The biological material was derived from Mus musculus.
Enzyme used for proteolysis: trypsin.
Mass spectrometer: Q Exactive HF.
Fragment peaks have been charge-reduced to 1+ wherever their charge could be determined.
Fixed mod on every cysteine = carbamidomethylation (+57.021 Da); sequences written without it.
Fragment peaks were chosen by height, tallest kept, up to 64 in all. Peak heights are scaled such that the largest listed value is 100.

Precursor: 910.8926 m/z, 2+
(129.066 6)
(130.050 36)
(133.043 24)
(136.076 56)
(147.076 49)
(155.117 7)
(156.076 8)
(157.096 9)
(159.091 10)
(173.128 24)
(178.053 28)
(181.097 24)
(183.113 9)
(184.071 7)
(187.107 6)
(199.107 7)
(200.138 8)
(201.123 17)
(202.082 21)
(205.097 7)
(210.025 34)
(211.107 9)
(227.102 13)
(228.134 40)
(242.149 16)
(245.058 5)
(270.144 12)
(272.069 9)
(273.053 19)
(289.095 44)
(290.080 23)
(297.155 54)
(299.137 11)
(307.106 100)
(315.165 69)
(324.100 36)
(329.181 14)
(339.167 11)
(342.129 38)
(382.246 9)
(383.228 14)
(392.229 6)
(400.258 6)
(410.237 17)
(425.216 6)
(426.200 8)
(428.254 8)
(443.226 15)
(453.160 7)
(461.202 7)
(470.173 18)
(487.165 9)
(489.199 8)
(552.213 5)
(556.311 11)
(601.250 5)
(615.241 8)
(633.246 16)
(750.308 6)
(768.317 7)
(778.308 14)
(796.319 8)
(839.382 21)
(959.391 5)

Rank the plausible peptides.
INSLQPEDFGSYYCQ
Certainty: firm

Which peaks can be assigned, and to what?
147.076 (y1); 307.106 (y2); 470.173 (y3); 633.246 (y4); 228.134 (b2); 315.165 (b3); 428.254 (b4); 556.311 (b5); 129.066 (y1-H2O); 130.050 (y1-NH3); 289.095 (y2-H2O); 290.080 (y2-NH3); 211.107 (b2-NH3); 297.155 (b3-H2O); 410.237 (b4-H2O); 200.138 (a2); 400.258 (a4); 173.128 (SL-CO internal); 183.113 (SL-H2O internal); 184.071 (NS-H2O internal); 199.107 (PE-CO internal); 201.123 (SL internal); 202.082 (NS internal); 205.097 (FG internal); 227.102 (PE internal); 242.149 (LQ internal); 324.100 (YC internal); 329.181 (SLQ internal); 342.129 (PED internal); 443.226 (NSLQ internal); 487.165 (YYC internal); 489.199 (PEDF internal); 133.043 (C(cam) immonium); 136.076 (Y immonium)

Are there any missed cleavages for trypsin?
No, none.

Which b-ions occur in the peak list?
b2, b3, b4 and b5.

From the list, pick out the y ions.
y1, y2, y3 and y4.